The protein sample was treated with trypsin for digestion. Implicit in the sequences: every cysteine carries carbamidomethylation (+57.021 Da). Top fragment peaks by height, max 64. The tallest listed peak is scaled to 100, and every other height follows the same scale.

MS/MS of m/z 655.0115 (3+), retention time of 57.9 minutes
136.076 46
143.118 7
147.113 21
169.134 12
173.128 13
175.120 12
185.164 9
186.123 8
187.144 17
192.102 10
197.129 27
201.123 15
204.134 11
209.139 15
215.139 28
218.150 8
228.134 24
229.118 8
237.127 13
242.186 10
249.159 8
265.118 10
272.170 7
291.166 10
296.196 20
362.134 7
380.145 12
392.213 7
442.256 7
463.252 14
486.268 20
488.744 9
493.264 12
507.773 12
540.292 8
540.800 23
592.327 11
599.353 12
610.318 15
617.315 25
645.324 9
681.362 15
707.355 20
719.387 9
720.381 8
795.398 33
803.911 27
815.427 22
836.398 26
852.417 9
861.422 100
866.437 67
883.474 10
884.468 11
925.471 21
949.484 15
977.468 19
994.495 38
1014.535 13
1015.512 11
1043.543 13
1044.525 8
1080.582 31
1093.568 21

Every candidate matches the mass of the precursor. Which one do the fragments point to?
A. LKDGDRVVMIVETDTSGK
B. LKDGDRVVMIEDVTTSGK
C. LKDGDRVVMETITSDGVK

B, sequence LKDGDRVVMIEDVTTSGK. b and y ions matched in the spectrum: 13 for A, 16 for B and 10 for C.

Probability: 99%
Marked peaks:
m/z 147.113: y(1)
m/z 186.123: y(2)-H2O
m/z 204.134: y(2)
m/z 242.186: b(2)
m/z 291.166: y(3)
m/z 392.213: y(4)
m/z 442.256: b(8)++
m/z 493.264: y(5)
m/z 507.773: b(9)++
m/z 592.327: y(6)
m/z 617.315: y(17)+++
m/z 707.355: y(7)
m/z 795.398: y(15)-NH3++
m/z 803.911: y(15)++
m/z 836.398: y(8)
m/z 852.417: y(16)-H2O++
m/z 861.422: y(16)++
m/z 925.471: y(17)++
m/z 949.484: y(9)
m/z 1014.535: b(9)
Further peaks fit a co-eluting peptide: LTVQANAFSASAK (2+), giving b(2) 215.139, y(2) 218.150, y(5) 463.252, y(6) 610.318, y(9) 866.437, y(10) 994.495, y(11) 1093.568